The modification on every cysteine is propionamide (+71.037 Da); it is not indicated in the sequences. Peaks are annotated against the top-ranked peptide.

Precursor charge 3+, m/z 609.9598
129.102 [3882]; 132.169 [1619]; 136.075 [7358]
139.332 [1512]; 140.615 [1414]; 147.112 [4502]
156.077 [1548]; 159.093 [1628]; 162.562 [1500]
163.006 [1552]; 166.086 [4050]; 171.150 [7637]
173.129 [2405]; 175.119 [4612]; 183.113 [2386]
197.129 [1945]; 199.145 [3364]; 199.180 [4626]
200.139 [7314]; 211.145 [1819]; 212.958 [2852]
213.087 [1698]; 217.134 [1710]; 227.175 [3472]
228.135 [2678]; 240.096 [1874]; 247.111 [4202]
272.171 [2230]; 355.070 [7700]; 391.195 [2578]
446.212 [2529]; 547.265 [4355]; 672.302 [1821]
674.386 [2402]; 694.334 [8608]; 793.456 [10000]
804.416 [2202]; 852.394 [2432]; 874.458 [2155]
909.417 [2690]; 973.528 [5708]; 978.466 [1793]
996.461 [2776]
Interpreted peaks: 136.075 Imm-Y, 175.119 y1, 200.139 a2, 228.135 b2, 272.171 y2, 391.195 b3, 446.212 y3, 547.265 y4, 694.334 y5, 852.394 y7, 909.417 y8, 996.461 y9
Plausible peptides:
  NLYAEQLSGSAFTCPR (0.99)
PTMs: only the fixed ones; Formula: C79H122N22O26S; Calculated mass: 1826.8621 Da; Explained intensity: 34%; Bond coverage: 10 of 15; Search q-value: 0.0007; Taxon: Bos taurus; Order not shown by the fragments: N1-L2, A4-L7, S10-A11

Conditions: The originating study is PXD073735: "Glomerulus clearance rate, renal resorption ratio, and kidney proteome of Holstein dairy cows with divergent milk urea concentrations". Sample organism: Bos taurus. Sample details: strain: German Holstein; material: kidney cortex and medulla; medium: total mixed ration, 15% crude protein. Digestion enzyme: trypsin. The instrument used was Q Exactive HF.